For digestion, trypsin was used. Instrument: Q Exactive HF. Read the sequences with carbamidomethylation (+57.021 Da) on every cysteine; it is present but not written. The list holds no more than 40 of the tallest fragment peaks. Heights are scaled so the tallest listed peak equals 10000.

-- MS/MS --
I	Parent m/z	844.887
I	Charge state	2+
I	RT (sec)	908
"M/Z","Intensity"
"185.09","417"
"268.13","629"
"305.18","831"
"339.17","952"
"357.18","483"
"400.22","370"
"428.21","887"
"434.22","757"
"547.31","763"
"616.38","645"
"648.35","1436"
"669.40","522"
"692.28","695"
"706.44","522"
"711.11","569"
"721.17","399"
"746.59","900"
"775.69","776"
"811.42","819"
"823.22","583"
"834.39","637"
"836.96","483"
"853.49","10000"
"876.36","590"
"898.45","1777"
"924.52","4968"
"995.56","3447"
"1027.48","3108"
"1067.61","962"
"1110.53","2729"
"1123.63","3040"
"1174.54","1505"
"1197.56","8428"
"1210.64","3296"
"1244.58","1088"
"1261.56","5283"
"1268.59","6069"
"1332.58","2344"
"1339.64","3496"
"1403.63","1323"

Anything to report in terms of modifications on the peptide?
Yes. Present: oxidation on M7.

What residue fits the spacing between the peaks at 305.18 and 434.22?
Observed difference: 129.04. Matching residue: glutamate (E). Residue mass: 129.04.

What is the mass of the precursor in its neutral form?
Mass (neutral) 1687.759 Da, computed as (m/z − 1.00728) × 2.

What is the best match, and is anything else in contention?
  SPTAASM[Oxidation]ESYTLEGTK, secure

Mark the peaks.
m/z 305.18: y3
m/z 434.22: y4
m/z 547.31: y5
m/z 648.35: y6
m/z 811.42: y7
m/z 898.45: y8
m/z 1027.48: y9
m/z 1174.54: y10
m/z 1261.56: y11
m/z 1332.58: y12
m/z 1403.63: y13
m/z 185.09: b2
m/z 357.18: b4
m/z 428.21: b5
m/z 1110.53: y10-CH4SO
m/z 1197.56: y11-CH4SO
m/z 1268.59: y12-CH4SO
m/z 1339.64: y13-CH4SO
m/z 268.13: b3-H2O
m/z 339.17: b4-H2O
m/z 400.22: a5
Apparently also in the isolation window: AGSSSSSGAAAPSPAAAALR, charge 2, m/z 843.92; its peaks: b9 692.28, y9 853.49, y10 924.52, y11 995.56, y13 1123.63